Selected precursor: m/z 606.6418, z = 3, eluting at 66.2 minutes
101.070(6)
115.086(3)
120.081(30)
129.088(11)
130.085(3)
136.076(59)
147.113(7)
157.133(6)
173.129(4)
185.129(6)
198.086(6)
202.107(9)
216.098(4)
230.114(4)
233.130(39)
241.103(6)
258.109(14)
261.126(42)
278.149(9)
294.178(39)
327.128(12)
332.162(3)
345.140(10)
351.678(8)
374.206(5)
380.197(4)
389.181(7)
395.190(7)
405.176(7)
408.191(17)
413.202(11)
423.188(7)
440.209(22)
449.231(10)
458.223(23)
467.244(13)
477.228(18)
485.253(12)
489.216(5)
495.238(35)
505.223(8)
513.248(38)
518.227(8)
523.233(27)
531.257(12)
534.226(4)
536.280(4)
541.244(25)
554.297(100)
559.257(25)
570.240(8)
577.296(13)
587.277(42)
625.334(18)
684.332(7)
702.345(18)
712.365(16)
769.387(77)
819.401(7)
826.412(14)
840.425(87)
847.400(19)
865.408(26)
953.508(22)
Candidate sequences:
1) QESLFPYLAGSAPYFK	confident
Mods: none
Monoisotopic mass: 1816.9036 Da
Matched intensity: 61%
Cleavages seen: 12 of 15
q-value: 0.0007
Measured neutral mass: 1816.904 Da
Fragment annotation:
| m/z | ion |
|---|---|
| 554.297 | y4 |
| 840.425 | y8 |
| 769.387 | y7 |
| 136.076 | Y immonium |
| 587.277 | b5-H2O |
| 294.178 | y2 |
| 120.081 | F immonium |
| 865.408 | b7 |
| 458.223 | b4 |
| 953.508 | y9 |
| 440.209 | b4-H2O |
| 847.400 | b7-H2O |
| 702.345 | b6 |
| 625.334 | y5 |
| 408.191 | internal FPY |
| 712.365 | y6 |
| 258.109 | b2 |
| 327.128 | b3-H2O |
| 345.140 | b3 |
| 147.113 | y1 |
| 684.332 | b6-H2O |
| 198.086 | internal AGS-H2O |
| 157.133 | internal LA-CO |
| 101.070 | a1 |
| 185.129 | internal LA |
| 374.206 | internal PYL |
| 230.114 | a2 |
| 216.098 | internal AGS |
| 130.085 | y1-NH3 |
| 332.162 | internal APY |

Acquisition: Digestion of the proteins employed trypsin.